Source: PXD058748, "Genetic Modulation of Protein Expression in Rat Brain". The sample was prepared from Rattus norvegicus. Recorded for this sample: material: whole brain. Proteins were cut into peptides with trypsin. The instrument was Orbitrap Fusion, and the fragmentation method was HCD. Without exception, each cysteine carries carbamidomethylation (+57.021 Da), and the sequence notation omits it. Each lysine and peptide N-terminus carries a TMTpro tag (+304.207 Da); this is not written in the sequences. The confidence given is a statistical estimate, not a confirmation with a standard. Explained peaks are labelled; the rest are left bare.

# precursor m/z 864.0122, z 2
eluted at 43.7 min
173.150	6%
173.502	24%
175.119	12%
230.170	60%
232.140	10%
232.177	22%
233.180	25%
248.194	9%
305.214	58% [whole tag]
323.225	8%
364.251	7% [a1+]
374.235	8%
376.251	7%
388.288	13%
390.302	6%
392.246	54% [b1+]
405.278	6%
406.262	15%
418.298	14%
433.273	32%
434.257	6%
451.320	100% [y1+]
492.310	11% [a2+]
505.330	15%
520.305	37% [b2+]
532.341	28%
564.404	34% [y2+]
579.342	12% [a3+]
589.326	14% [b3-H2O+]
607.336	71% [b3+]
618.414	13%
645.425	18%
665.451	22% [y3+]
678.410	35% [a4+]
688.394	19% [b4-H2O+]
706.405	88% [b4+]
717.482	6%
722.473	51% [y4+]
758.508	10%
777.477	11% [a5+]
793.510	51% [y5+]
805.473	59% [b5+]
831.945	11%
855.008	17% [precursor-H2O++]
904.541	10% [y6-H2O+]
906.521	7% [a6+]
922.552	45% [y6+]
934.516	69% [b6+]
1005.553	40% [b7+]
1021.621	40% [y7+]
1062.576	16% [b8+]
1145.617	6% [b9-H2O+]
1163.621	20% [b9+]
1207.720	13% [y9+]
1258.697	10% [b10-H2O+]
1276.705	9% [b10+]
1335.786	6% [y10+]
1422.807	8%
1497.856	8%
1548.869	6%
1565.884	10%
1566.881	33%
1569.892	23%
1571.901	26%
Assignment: SQSVVEAGTLK (99%)
Mods: only the fixed ones
Chemical formula: C63[13C]14H133N15[15N]4O24
Theoretical neutral mass: 1726.0122 Da
Backbone bonds with an ion: 10 of 10
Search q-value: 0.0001
From protein: Clavesin-1 (Clvs1, A6JFQ6)
Protein's organism: Rattus norvegicus
Neutral mass: 1726.010 Da
Residues whose order the peaks leave open: none